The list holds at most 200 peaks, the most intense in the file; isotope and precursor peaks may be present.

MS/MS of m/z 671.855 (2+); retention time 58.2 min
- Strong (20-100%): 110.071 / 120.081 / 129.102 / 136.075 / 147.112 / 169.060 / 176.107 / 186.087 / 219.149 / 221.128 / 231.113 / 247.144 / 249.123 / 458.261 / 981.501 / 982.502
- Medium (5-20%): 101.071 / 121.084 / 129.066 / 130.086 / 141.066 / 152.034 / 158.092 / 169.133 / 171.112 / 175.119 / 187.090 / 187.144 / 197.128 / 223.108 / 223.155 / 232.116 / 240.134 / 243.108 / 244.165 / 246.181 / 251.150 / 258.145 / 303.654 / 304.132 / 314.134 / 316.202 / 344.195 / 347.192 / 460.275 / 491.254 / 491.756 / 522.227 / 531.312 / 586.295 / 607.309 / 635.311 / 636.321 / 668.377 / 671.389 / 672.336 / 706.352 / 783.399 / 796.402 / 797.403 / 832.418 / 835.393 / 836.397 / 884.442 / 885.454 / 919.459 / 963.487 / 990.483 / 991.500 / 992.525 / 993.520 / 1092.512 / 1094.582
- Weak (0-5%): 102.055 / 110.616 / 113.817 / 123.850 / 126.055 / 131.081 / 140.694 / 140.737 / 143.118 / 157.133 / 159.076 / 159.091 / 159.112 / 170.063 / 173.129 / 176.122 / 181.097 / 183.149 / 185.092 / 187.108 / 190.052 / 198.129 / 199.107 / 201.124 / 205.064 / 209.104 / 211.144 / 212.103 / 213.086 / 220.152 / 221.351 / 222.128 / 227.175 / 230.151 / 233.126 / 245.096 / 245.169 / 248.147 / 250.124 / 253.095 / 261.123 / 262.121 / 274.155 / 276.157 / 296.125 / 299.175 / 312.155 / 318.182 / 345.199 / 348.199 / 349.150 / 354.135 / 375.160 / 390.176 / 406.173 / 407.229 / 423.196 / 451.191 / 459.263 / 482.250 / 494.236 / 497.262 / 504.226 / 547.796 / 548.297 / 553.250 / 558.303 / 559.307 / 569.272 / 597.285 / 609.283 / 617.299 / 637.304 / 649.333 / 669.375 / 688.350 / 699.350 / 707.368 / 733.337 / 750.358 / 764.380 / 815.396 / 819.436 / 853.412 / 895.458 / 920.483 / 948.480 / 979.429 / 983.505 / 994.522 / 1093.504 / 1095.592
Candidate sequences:
- FTLPTDHALAEK (prob. 0.99)
Mods: none
Chemical formula: C61H95N15O19
Explained intensity: 46%
Protein match: Metalloreductase STEAP3 (STEAP3, Q658P3)
Taxon: Homo sapiens
Fragment assignments: immonium E = 102.055 | immonium H = 110.071 | immonium F = 120.081 | immonium F 13C = 121.084 | y1-H2O = 129.102 | y1-NH3 = 130.086 | y1 = 147.112 | int(PT-CO) = 171.112 | int(PT-H2O) = 181.097 | int(LP-CO) = 183.149 | int(PT) = 199.107 | int(HA) = 209.104 | int(LP) = 211.144 | a2 = 221.128 | b2-H2O = 231.113 | b2-H2O 13C = 232.116 | b2 = 249.123 | b2 13C = 250.124 | int(DH) = 253.095 | y2-H2O = 258.145 | y2 = 276.157 | int(PTD-H2O) = 296.125 | int(PTD) = 314.134 | b3-H2O = 344.195 | b3-H2O 13C = 345.199 | y3 = 347.192 | int(PTDH) = 451.191 | y4 = 460.275 | y9-H2O^2 = 482.250 | y9^2 = 491.254 | y9^2 13C = 491.756 | int(PTDHA) = 522.227 | y5 = 531.312 | y10^2 = 547.796 | y10^2 13C = 548.297 | int(PTDHAL) = 635.311 | y6 = 668.377 | y6 13C = 669.375 | y7 = 783.399 | y8 = 884.442 | y9-H2O = 963.487 | y9 = 981.501 | y9 13C = 982.502 | y9 13C2 = 983.505 | y10 = 1094.582 | y10 13C = 1095.592

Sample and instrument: Species listed for the study: Caenorhabditis elegans and Homo sapiens. Digested with trypsin. Mass spectrometer Q Exactive HF, fragmentation HCD.